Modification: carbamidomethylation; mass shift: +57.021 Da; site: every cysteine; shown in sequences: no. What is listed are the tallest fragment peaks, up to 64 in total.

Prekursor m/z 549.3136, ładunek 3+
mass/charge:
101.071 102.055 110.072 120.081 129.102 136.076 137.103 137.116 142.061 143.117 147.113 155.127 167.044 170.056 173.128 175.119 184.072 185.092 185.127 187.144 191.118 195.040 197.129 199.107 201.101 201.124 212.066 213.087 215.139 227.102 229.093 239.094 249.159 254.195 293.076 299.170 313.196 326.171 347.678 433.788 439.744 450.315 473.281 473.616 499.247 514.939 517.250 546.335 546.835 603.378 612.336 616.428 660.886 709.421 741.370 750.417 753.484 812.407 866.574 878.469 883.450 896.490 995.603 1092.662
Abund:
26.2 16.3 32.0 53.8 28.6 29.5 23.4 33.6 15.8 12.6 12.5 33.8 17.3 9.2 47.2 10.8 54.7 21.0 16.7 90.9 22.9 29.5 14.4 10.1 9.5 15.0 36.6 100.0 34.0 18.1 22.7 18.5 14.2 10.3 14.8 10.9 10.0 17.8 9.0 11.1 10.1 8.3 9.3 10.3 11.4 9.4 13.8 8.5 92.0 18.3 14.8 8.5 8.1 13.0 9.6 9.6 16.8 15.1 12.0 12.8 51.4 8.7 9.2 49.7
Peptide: NNPDIPELHR[Label:13C(6)15N(4)]PVVK[Label:13C(6)15N(2)] (confidence 90%)
Modified residues: a heavy SILAC label on R10 and a heavy SILAC label on K14
Error: +7.5 ppm
Explained intensity: 33%
Bond coverage: 11 of 13
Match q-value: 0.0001
Protein: ATP-dependent DNA helicase DDX31 (DDX31, Q9H8H2)
Position in protein: 207-220
Explained peaks: 155.127 -> y1, 254.195 -> y2, 450.315 -> y4, 616.428 -> y5, 753.484 -> y6, 866.574 -> y7, 433.788 -> y7^2, 995.603 -> y8, 1092.662 -> y9, 546.835 -> y9^2, 603.378 -> y10^2, 660.886 -> y11^2, 709.421 -> y12^2, 473.281 -> y12^3, 229.093 -> b2, 137.116 -> y1-H2O, 212.066 -> b2-NH3, 201.101 -> a2, 326.171 -> internal PDI, 102.055 -> Imm-E, 110.072 -> Imm-H, 473.616 -> y12^3 iso1

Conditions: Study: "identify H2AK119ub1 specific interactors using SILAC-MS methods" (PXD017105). The biological material was derived from Homo sapiens. The study seeks nuclear proteins that bind specifically to nucleosomes carrying H2A lysine 119 monoubiquitination. Immobilised unmodified H2A or H2AK119ub1 mononucleosomes were incubated with SILAC light or heavy 293T nuclear extracts, and the pull-downs were combined and analysed in forward and label-swapped reverse experiments, each in duplicate. Sample conditions: strain: HEK293T; material: nuclear extract pull-down; extract: mononucleosome pull-down, in-gel digest; bait: H2AK119ub1 mononucleosome and unmodified H2A mononucleosome mixed. The proteins were cleaved with trypsin. MS instrument: Q Exactive | fragmentation: HCD.